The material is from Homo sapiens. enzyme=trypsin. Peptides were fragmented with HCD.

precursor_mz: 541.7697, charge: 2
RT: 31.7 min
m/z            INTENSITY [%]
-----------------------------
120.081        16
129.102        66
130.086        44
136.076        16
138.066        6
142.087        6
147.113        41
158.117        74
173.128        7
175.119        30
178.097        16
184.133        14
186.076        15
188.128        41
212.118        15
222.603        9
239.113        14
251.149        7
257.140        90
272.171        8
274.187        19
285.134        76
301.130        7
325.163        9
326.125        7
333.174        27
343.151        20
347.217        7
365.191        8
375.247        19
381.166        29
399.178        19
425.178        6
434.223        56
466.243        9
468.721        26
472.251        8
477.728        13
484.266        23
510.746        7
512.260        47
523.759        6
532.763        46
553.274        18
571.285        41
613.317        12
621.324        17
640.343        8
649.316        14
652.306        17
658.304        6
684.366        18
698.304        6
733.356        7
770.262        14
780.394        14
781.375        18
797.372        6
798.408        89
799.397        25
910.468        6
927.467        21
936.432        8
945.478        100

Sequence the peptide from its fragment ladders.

The precursor ion (m/z 541.7697, charge 2+) has a neutral mass of 1081.525 Da.

y ladder from the C-terminus, baseline water + proton = 19.018:
y1 147.113: +128.095 = K
y ion 333.174: +186.061 = tentatively W, or A + D, or E + G, order unknown
y ion 434.223: +101.049 = T
y ion 571.285: +137.062 = H
y ion 684.366: +113.081 = L/I
y ion 798.408: +114.042 = N
y ion 945.478: +147.070 = F
Final y -> MH+: 137.05 = H

Start at 1.007 (a proton) and follow the b series from the N-terminus:
b2 285.134: +284.127 = tentatively F + H, order unknown
b3 399.178: +114.044 = N
b4 512.260: +113.082 = L/I
b5 649.316: +137.056 = H
b ion 936.432: +287.116 = tentatively T + W, order unknown
Final b -> MH+ less water: 128.09 = K

What the steps support is HFNLHT<186.061>K; they leave the rest open. Read L as L or I.

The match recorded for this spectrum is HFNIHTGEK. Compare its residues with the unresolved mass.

GE accounts for the 186.061 gap (calc. 186.064).
The peptide's calculated mass is 1081.530 Da.

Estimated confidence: almost certain
Annotated peaks:
immonium F 120.081
y1-18 129.102
y1-17 130.086
y1 147.113
HT internal 239.113
IH internal 251.149
a2 257.140
b2 285.134
b5^2+ 325.163
y3 333.174
NIH internal 365.191
b3-18 381.166
b3 399.178
HTGE internal 425.178
y4 434.223
NIHT internal 466.243
b8^2+ 468.721
a4 484.266
b4 512.260
p-18^2+ 532.763
y5-18 553.274
y5 571.285
a5 621.324
b5 649.316
y6 684.366
y7-18 780.394
y7-17 781.375
y7 798.408
y8-18 927.467
b8 936.432
y8 945.478